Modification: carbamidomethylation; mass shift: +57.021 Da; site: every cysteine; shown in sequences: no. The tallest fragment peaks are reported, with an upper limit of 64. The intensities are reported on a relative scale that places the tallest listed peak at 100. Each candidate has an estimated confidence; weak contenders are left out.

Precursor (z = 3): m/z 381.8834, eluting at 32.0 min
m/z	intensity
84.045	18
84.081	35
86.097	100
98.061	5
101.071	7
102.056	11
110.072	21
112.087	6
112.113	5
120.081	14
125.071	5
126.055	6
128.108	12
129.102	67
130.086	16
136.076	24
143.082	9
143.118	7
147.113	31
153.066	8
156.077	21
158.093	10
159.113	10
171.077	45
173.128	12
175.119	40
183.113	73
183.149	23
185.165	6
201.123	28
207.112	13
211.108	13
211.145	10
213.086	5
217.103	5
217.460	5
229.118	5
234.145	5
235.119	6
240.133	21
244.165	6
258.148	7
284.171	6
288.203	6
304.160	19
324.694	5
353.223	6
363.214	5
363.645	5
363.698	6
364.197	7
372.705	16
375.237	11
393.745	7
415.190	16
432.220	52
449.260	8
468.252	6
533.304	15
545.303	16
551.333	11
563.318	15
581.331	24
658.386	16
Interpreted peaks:
ion	m/z
imm E-H2O	84.045
imm K-NH3	84.081
imm L/I	86.097
imm Q	101.071
a1	102.056
imm R-NH3	112.087
y1-NH3	158.093
y1	175.119
a2	201.123
b2-H2O	211.108
b2	229.118
b4-NH3++	235.119
y2	304.160
y6++	393.745
y3-NH3	415.190
y3	432.220
y7-H2O++	449.260
y4	545.303
b5-H2O	581.331
y5	658.386
Best candidate: EVEKLIQER, firm
PTMs: none; Chemical formula: C49H86N14O17; Monoisotopic mass: 1142.6295 Da; Precursor error: -1.0 ppm; Cleavages seen: 7 of 8; Protein: Creatine kinase U-type, mitochondrial (Ckmt1, P30275); Location: 293-301; Neutral mass: 1142.628 Da

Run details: The sample analysed here came from Mus musculus. Recorded for this sample: strain: C57BL/6; material: jejunum enterocytes. Digestion enzyme: trypsin. How were the ions fragmented? By HCD.